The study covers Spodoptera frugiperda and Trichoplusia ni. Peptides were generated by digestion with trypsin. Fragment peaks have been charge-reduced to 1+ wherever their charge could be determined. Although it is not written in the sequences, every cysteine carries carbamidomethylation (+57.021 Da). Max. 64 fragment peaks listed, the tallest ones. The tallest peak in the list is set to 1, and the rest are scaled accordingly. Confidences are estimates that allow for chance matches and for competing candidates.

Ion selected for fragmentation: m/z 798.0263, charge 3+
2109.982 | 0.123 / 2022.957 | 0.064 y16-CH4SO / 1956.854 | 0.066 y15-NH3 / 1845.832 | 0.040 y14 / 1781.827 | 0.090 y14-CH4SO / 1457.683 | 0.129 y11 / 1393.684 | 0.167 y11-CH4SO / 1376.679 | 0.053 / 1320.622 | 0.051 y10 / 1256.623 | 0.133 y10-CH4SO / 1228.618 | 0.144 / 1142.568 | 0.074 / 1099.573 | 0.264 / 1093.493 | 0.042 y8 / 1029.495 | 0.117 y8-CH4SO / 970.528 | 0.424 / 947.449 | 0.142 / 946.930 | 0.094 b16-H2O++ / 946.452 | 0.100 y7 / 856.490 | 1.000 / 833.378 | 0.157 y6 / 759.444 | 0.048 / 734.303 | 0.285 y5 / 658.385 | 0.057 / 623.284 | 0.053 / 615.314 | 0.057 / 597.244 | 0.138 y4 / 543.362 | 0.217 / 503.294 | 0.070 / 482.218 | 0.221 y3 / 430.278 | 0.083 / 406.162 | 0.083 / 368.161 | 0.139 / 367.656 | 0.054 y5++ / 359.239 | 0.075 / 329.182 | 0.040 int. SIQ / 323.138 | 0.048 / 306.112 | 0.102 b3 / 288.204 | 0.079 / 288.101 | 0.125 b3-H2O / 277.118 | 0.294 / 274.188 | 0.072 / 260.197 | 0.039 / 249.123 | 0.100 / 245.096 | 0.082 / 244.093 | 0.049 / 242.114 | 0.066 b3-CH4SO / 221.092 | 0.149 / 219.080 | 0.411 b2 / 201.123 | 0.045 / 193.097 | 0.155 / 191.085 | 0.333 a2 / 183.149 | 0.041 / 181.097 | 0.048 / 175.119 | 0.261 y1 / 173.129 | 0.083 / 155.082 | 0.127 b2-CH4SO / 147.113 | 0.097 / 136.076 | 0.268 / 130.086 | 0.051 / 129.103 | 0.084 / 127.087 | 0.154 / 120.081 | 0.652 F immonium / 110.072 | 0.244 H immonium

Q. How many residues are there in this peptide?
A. Length: 19 residues.

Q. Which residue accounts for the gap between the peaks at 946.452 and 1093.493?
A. Here the gap is 147.041, a match for methionine (M) with oxidation with its residue mass of 147.035.

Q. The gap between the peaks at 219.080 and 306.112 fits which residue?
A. That is a gap of 87.032, so it matches serine (S) (residue mass 87.032).

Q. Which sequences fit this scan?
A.
* M[Oxidation]ASIQDCLHNLM[Oxidation]LVHDFCR 99%